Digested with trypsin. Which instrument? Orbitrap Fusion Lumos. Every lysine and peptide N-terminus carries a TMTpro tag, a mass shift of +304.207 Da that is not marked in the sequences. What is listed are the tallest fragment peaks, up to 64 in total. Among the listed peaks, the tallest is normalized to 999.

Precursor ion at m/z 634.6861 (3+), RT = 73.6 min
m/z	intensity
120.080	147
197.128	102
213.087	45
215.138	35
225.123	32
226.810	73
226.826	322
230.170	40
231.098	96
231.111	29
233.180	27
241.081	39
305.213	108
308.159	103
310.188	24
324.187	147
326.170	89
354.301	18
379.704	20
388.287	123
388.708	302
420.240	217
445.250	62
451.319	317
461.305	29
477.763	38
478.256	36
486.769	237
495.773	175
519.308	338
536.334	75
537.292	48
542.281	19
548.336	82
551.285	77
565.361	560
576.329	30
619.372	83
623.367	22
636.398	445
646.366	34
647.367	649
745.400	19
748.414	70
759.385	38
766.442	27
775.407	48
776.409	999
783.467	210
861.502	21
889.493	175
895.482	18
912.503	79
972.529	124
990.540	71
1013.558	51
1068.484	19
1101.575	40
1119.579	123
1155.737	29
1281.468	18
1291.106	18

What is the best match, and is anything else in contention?
DVQELTEFANK, 0.99

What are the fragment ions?
120.080  immonium F
197.128  int. LT-H2O
213.087  int. TE-H2O
215.138  int. LT
231.098  int. TE
305.213  cleaved tag
310.188  y3-NH3 2+
420.240  b1
451.319  y1
519.308  b2
548.336  y2-NH3
565.361  y2
619.372  a3
636.398  y3
647.367  b3
748.414  a4
759.385  b4-NH3
766.442  y4-NH3
776.409  b4
783.467  y4
861.502  a5
889.493  b5
895.482  y5-NH3
912.503  y5
972.529  b6-H2O
990.540  b6
1013.558  y6
1101.575  b7-H2O
1119.579  b7

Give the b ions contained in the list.
b1, b2, b3, b4, b5, b6 and b7.

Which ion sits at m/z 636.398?
The identity of the m/z 636.398 peak is y3: the last 3 residues (ANK), charge 1+.